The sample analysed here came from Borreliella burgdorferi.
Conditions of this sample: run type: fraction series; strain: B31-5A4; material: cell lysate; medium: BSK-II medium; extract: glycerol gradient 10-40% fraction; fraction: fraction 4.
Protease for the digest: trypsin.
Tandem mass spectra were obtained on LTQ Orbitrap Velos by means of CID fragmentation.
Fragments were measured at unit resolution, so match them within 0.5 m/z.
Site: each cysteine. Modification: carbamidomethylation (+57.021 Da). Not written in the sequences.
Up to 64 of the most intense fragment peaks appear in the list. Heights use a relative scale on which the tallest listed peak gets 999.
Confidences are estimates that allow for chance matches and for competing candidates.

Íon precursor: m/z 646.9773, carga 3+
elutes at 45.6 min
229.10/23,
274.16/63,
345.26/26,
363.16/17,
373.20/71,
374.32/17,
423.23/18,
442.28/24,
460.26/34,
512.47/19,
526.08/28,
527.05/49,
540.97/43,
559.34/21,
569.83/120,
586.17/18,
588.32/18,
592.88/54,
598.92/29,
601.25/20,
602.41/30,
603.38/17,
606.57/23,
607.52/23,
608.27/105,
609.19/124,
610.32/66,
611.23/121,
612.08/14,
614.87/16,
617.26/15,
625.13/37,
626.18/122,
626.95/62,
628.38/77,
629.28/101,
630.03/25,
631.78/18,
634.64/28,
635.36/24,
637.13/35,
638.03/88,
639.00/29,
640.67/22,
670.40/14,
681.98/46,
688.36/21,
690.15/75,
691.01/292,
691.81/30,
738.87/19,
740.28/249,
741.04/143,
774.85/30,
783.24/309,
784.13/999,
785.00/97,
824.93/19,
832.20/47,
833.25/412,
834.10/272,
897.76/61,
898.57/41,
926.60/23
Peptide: SGEVSVELN[+0.9840]DTDSSAATKK, 75%; alternatively something unlisted, 25%
Observed mass: 1937.910 Da
Peak labels: {"274.16": "b3", "373.20": "b4", "374.32": "b4+i", "442.28": "b5-H2O", "460.26": "b5", "559.34": "b6", "569.83": "y11²⁺", "626.18": "y12²⁺", "688.36": "b7", "691.01": "y13²⁺", "740.28": "y14²⁺", "784.13": "y15²⁺", "833.25": "b17²⁺ or y16²⁺", "926.60": "y18²⁺"}